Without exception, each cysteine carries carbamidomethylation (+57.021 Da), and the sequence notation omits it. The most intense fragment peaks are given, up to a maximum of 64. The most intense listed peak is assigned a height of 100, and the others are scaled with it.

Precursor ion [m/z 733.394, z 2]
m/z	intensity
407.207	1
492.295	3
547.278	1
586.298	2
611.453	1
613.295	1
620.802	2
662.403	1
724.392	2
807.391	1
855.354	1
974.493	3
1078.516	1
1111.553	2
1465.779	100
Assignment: LLQHGINADDK(+86.04)R, 35%
Measured neutral mass: 1464.773 Da
Interpreted peaks: [(492.295, "b(4)"), (547.278, "y(9)-H2O 2+"), (662.403, "b(6)"), (724.392, "p-H2O 2+"), (974.493, "y(8)"), (1111.553, "y(9)"), (1465.779, "p")]

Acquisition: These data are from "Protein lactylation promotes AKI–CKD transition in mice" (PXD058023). The sample derives from Mus musculus. Kidney tissue ground in liquid nitrogen and lysed in 8 M urea with deacetylase inhibitors (NAM, TSA). Proteins reduced with DTT, alkylated with iodoacetamide and digested with trypsin. Lactyl-lysine peptides enriched, analysed by LC-MS/MS on a timsTOF Pro. Conditions of this sample: material: kidney. The protease here was trypsin. The data come from timsTOF Pro. Where isotope peaks gave a fragment's charge, it was converted to its singly charged m/z.